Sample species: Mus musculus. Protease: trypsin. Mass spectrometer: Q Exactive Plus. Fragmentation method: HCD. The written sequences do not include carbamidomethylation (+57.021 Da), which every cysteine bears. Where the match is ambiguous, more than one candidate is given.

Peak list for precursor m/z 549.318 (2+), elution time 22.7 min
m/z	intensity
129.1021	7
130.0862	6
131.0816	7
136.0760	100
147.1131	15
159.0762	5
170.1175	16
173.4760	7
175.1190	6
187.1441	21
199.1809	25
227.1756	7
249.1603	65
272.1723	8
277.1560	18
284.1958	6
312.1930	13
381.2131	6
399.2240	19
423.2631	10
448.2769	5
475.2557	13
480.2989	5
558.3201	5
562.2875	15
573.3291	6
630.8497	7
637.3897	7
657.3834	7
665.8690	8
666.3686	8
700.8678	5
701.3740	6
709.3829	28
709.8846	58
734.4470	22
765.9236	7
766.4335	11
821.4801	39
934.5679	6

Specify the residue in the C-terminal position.
The residue is lysine (K).

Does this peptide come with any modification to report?
Yes. Present: hydroxyisobutyrylation on K5.

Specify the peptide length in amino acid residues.
The peptide is 8 residues long.

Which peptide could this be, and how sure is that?
YLSPK(hib)YIK (confidence 90%)

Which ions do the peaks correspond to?
129.1021  y1-H2O
130.0862  y1-NH3
136.0760  imm. Y
147.1131  y1
249.1603  a2
277.1560  b2
284.1958  internal PK(hib)-CO
312.1930  internal PK(hib)
381.2131  internal SPK(hib)-H2O
399.2240  internal SPK(hib)
423.2631  y3
475.2557  internal PK(hib)Y
562.2875  internal SPK(hib)Y
637.3897  y4
734.4470  y5
821.4801  y6
934.5679  y7

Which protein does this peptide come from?
Eukaryotic initiation factor 4A-I (Eif4a1, P60843), residues 170 to 177.

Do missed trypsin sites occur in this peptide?
None present.

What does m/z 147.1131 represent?
The identity of the m/z 147.1131 peak is y1: the last residue (K), charge 1+.

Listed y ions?
y1, y3, y4, y5, y6 and y7.